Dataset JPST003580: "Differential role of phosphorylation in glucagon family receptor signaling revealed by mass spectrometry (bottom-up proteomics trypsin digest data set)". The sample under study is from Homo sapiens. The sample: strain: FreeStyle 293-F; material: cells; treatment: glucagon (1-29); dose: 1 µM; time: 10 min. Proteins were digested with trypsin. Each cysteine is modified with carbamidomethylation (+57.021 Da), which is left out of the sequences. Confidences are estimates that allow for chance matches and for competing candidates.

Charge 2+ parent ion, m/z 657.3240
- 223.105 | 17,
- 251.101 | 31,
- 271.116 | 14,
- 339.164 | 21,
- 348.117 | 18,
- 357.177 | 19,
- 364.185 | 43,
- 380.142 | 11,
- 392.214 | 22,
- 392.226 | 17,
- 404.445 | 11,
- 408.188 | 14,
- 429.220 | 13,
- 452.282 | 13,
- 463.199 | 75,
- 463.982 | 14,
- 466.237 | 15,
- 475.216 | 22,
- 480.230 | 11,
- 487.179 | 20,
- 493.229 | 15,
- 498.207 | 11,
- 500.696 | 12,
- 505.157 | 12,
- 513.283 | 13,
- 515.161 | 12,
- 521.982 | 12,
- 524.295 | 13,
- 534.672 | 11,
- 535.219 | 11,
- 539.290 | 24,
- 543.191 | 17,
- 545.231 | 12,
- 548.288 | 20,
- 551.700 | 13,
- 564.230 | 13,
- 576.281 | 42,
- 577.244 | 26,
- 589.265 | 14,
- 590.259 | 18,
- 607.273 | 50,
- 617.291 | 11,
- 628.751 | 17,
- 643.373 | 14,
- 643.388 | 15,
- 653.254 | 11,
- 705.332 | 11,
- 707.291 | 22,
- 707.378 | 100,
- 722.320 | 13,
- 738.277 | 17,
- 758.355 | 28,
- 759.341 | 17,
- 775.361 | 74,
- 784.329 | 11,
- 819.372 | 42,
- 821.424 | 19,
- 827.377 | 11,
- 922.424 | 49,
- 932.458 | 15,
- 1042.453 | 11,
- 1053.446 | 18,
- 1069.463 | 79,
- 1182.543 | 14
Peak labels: 223.105: a2 | 251.101: b2 | 339.164: internal LEN-H2O | 357.177: internal LEN | 364.185: b3 | 392.226: y3 | 463.199: internal PAFM(+15.99) | 475.216: b4-H2O | 493.229: b4 | 539.290: y4 | 576.281: internal PAFM(+15.99)L | 589.265: b5-H2O | 607.273: b5 | 707.378: y6 | 775.361: b7 | 821.424: y7 | 922.424: b8 | 932.458: y8-H2O | 1069.463: b9 | 1182.543: b10
Best hit: SYLENPAFM(+15.99)LL, high
PTMs: oxidation on M9 | Molecular formula: C61H92N12O18S | Intensity explained: 53% | Cleavages seen: 8 of 10 | From protein: Lipoamide acyltransferase component of branched-chain alpha-keto acid dehydrogenase complex, mitochondrial (DBT, P11182) | Location: 469-479 | Protein's organism: Homo sapiens | Observed mass: 1312.633 Da | Termini: one end was not made by the enzyme | Stretches of unproven order: S1-Y2, P6-A7